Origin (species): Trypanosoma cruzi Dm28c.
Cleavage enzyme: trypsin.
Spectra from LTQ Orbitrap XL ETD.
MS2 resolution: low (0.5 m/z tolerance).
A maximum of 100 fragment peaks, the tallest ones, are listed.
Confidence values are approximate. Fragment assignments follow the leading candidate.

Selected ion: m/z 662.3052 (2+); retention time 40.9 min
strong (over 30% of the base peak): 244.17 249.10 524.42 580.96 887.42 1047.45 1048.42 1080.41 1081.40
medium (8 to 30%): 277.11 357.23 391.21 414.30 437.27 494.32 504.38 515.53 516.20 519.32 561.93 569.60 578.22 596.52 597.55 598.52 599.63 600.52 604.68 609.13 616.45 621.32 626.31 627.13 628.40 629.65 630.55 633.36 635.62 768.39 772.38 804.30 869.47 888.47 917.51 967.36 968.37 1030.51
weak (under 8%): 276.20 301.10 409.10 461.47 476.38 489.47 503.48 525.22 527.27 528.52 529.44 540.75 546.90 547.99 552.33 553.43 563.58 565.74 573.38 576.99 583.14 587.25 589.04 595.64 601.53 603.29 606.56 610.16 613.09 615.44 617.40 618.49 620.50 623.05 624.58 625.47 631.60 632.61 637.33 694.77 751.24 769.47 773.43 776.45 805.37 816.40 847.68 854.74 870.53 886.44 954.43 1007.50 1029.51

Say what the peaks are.
y2 +PK 244.17 | y3 +L 357.23 | y4 +H 494.32 | y6 +DY 772.38 | y7 +D 887.42 | y8 +C(+57.02) 1047.45 | y8++ 524.42 | y9++ +L 580.96 | b2 +YL 277.11 | b3 +C(+57.02) 437.27 | b4 +D 552.33 | b7 +DYH 967.36 | b8 +L 1080.41 | y4-H2O 476.38 | y8-H2O 1029.51 | a2 249.10 | a3 409.10 | y6 iso1 773.43 | y7 iso1 888.47 | b7 iso1 968.37 | y8 iso1 1048.42 | b8 iso1 1081.40

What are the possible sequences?
YLC(+57.02)DDYHLPK
Posterior probability: 0.99

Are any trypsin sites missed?
Missed sites: 0.